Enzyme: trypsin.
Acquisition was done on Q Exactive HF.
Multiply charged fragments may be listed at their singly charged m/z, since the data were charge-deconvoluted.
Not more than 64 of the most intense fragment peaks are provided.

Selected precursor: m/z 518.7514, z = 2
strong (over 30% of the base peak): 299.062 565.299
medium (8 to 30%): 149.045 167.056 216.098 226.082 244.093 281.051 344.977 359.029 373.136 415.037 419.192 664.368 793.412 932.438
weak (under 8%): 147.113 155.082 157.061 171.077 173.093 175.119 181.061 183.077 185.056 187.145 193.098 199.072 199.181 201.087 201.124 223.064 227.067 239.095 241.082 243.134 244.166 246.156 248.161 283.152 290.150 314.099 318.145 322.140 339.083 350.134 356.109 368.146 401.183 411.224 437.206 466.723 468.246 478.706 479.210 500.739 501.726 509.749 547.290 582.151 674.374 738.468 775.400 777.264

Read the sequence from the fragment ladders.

Precursor neutral mass is 1035.488 Da (m/z 518.7514, charge state 2+).

Start at 19.018 (water plus a proton) and follow the y series from the C-terminus:
y1 147.113: +128.095 = K
y2 248.161: +101.048 = T
y3 411.224: +163.063 = Y
y4 468.246: +57.022 = G
y5 565.299: +97.053 = P
y6 664.368: +99.069 = V
y7 793.412: +129.044 = E
Beyond the last y ion, up to the whole peptide (MH+): 243.08 = perhaps D + Q, or E + N, or G + W (order unknown)

Beginning at a proton (1.007), read the b ions from the N-terminus:
b2 244.093: +243.086 = perhaps D + Q, or E + N, or G + W (order unknown)
b3 373.136: +129.043 = E

Together the steps give [243.086 Da]EVPGYTK, with each open stretch written as its mass.

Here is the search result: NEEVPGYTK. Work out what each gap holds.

NE weighs 243.086, for the gap of 243.086.
Calculated mass 1035.487 Da; observed 1035.488 Da.

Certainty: 99%
Explained peaks:
y1 147.113
PG internal 155.082
a2 216.098
b2-H2O 226.082
b2-NH3 227.067
b2 244.093
y2 248.161
y5²⁺ 283.152
PGY internal 318.145
GYT internal 322.140
b3-NH3 356.109
b3 373.136
y3 411.224
PGYT internal 419.192
y4 468.246
parent-H2O²⁺ 509.749
y5-H2O 547.290
y5 565.299
y6 664.368
y7-H2O 775.400
y7 793.412